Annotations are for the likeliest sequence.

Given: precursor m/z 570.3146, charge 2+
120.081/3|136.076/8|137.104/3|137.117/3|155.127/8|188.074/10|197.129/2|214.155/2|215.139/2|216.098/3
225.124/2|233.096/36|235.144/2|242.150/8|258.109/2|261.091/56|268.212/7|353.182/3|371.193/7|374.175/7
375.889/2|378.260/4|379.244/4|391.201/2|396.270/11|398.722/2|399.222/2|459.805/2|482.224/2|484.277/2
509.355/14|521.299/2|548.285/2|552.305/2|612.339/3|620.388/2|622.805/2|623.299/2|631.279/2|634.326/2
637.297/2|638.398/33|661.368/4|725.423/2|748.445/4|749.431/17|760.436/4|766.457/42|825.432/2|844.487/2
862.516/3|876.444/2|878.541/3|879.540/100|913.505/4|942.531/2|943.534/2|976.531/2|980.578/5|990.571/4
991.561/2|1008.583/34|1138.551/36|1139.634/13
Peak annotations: 155.127 -> y1, 268.212 -> y2, 396.270 -> y3, 509.355 -> y4, 638.398 -> y5, 766.457 -> y6, 879.540 -> y7, 1008.583 -> y8, 261.091 -> b2, 374.175 -> b3, 631.279 -> b5, 137.117 -> y1-H2O, 378.260 -> y3-H2O, 379.244 -> y3-NH3, 620.388 -> y5-H2O, 748.445 -> y6-H2O, 749.431 -> y6-NH3, 862.516 -> y7-NH3, 990.571 -> y8-H2O, 991.561 -> y8-NH3, 233.096 -> a2, 214.155 -> internal LQ-CO, 242.150 -> internal LQ, 258.109 -> internal QE, 353.182 -> internal ELQ-H2O, 371.193 -> internal ELQ, 484.277 -> internal LQEI
Best match: MELQEIQLK(+8.01) (prob. 80%) or MEIQEIQLK(+8.01) (prob. 20%)
Mass alone cannot separate the I and L versions.

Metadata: The sample originates from Homo sapiens. The study identifies proteins that interact with PD-1 in Jurkat T cells expressing Twin-Strep-tagged PD-1 after contact with SILAC heavy-labelled Raji B cells, expressing or lacking PD-L1, that present the superantigen SEE. Cells were analysed before stimulation and after 2 min of stimulation, in three independent replicates. Experimental condition: strain: Jurkat T cells with heavy-labelled Raji B cells; material: PD-1-OST affinity-purified complexes from cell lysate; extract: Strep-Tactin affinity purification. For digestion, trypsin was used. Measurements were performed with Orbitrap Fusion Lumos as the instrument. Peaks come from MaxQuant's processed lists, in which most multiply charged fragments are given as 1+.